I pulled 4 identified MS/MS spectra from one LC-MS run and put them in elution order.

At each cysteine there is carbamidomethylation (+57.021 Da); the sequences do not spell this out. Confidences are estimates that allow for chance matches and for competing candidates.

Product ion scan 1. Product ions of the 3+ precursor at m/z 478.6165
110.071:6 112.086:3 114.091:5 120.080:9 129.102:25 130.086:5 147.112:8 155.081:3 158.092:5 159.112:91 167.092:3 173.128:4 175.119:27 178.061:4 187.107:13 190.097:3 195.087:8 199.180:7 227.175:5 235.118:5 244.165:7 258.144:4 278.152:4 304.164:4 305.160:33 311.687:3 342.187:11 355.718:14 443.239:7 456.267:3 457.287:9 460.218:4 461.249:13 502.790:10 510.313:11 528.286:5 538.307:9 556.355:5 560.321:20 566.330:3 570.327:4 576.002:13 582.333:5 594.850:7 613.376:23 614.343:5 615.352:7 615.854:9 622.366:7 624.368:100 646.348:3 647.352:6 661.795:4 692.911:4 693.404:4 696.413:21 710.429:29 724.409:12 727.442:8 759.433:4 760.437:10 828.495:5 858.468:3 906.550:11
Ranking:
* SVGQRPVPGVGRPK (confident, 99%)
Assignments:
  624.368 y12^2
  159.112 a2
  710.429 y7
  129.102 y1-H2O
  613.376 y6
  696.413 a7
  355.718 y7^2
  187.107 b2
  724.409 b7
  906.550 y9
  342.187 GQR internal
  457.287 y4
  615.854 y12-NH3^2
  147.112 y1
  244.165 y2
  130.086 y1-NH3
  528.286 b5
  556.355 y5
  693.404 y7-NH3
  112.086 immonium R-NH3
  155.081 PG internal

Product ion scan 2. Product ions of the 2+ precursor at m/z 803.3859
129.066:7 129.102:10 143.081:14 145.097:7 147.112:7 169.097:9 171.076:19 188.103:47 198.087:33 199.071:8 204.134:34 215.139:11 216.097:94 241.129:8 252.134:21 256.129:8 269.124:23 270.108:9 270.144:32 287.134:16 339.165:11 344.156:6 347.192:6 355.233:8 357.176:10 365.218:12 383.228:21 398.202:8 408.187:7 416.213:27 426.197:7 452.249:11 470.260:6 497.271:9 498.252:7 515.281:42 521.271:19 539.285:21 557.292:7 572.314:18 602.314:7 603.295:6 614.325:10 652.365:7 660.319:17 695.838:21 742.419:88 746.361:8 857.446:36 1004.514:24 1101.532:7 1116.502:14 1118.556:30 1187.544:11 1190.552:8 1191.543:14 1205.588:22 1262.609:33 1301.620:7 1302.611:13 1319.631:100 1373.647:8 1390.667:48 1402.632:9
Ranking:
* NTAGGSNFDGLRPN(+0.98)GK (confident, 99%)
Assignments:
  1319.631 y13
  216.097 b2
  742.419 y7
  1390.667 y14
  188.103 a2
  857.446 y8
  204.134 y2
  198.087 b2-H2O
  1262.609 y12
  1118.556 y10
  416.213 y4
  1004.514 y9
  269.124 b3-H2O
  1205.588 y11
  695.838 y14^2
  572.314 y5
  660.319 y13^2
  287.134 b3
  1302.611 y13-NH3
  129.102 y1-H2O
  1402.632 b14
  270.108 b3-NH3
  746.361 y15^2
  1190.552 b12
  199.071 b2-NH3
  398.202 y4-H2O
  1373.647 y14-NH3
  129.066 AG internal
  147.112 y1
  1301.620 y13-H2O
  1101.532 y10-NH3
  603.295 y11^2
  344.156 b4

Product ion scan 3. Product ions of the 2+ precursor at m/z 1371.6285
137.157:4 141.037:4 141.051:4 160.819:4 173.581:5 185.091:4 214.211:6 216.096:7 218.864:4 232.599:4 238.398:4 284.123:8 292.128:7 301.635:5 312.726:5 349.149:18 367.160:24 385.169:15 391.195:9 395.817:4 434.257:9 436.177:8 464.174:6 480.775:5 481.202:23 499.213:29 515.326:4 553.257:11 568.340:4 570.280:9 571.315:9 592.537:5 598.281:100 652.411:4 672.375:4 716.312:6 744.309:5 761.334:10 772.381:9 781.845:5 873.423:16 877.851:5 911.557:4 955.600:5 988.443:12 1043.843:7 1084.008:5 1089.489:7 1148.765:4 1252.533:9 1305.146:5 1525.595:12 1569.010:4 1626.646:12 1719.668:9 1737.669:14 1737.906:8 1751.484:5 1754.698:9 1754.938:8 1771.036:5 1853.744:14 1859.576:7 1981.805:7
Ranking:
* (-17.03)-QATTNVYQVQTGSEYTDTSNHSSLK (fairly confident, 90%)
Assignments:
  598.281 b6
  499.213 b5
  367.160 b4-H2O
  481.202 b5-H2O
  873.423 y8
  385.169 b4
  988.443 y9
  761.334 b7
  571.315 y5
  772.381 y7
  570.280 a6
  434.257 y4
  391.195 VYQ internal
  284.123 b3
  292.128 YQ internal
  216.096 TN internal
  1089.489 y10
  744.309 b7-NH3

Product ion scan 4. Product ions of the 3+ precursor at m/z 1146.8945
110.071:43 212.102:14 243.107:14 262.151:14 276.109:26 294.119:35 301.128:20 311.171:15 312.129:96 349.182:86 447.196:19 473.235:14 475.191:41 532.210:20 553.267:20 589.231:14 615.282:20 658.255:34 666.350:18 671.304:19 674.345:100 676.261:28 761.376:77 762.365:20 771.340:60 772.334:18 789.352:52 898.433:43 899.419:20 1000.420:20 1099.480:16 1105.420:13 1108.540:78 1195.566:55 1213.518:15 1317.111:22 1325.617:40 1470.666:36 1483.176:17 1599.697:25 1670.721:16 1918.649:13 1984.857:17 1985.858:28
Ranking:
* SSHYGGSLPNVNQIGSGLAEFQSPLHSPLDSSR (fairly confident, 90%)
Assignments:
  674.345 y6
  312.129 b3
  349.182 y3
  761.376 y7
  771.340 b8-H2O
  789.352 b8
  110.071 immonium H
  898.433 y8
  475.191 b4
  294.119 b3-H2O
  658.255 b7-H2O
  676.261 b7
  301.128 HY internal
  532.210 b5
  553.267 PNVNQ internal
  447.196 a4
  671.304 b13^2
  666.350 PNVNQI internal
  311.171 PNV internal
  589.231 b6
  212.102 PN internal
  262.151 y2
  243.107 NQ internal

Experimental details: Derived from Homo sapiens. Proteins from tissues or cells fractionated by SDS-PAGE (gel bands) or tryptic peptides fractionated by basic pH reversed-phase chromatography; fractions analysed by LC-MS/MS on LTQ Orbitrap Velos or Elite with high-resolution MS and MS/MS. Conditions of this sample: clinical group: histologically normal; time: adult; material: CD8+ T cells; extract: basic reversed-phase peptide fractionation; method: basic reversed-phase fractionation, LTQ Orbitrap Elite; fraction: 26. Digestion was done with trypsin. Which fragmentation method? HCD.